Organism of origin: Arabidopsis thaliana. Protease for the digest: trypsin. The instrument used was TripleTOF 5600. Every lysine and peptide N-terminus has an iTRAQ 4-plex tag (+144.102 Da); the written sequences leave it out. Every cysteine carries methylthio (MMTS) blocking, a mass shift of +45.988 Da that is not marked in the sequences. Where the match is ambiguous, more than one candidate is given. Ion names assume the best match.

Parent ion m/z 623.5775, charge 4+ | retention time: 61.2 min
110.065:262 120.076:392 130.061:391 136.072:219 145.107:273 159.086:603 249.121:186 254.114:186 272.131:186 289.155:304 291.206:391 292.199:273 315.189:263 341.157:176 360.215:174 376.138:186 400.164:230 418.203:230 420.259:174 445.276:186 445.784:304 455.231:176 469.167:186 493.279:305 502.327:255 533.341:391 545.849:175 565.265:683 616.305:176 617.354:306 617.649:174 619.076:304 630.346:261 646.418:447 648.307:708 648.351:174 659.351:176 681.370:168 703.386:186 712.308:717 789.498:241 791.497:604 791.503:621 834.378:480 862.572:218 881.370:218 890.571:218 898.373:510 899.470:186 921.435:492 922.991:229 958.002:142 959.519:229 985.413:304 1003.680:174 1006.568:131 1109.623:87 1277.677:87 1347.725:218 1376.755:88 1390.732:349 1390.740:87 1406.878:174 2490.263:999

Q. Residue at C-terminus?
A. Arginine, written R.

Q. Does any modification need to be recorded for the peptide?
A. Yes, it has oxidation on M15.

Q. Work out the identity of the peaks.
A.
272.131,y(2)-NH3
418.203,y(3)
445.784,b(5) 2+
502.327,b(6) 2+
545.849,b(7) 2+
565.265,y(4)
619.076,prec-H2O 4+
648.307,y(5)-CH4SO
712.308,y(5)
791.503,b(4)
862.572,a(5)
881.370,y(6)-NH3
890.571,b(5)
898.373,y(6)
985.413,y(7)

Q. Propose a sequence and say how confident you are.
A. KLFNVISNSGGTSWM[Oxidation]FENR (0.99)

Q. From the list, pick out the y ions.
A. y3, y4, y5, y6 and y7.

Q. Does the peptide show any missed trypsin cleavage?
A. 1 in total, after K1.

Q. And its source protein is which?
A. T10O22.24 (Q9LM23), residues 557 to 575; the same sequence is also encoded elsewhere (other genes: 5).

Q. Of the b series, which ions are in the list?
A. b4, b5, b6 and b7.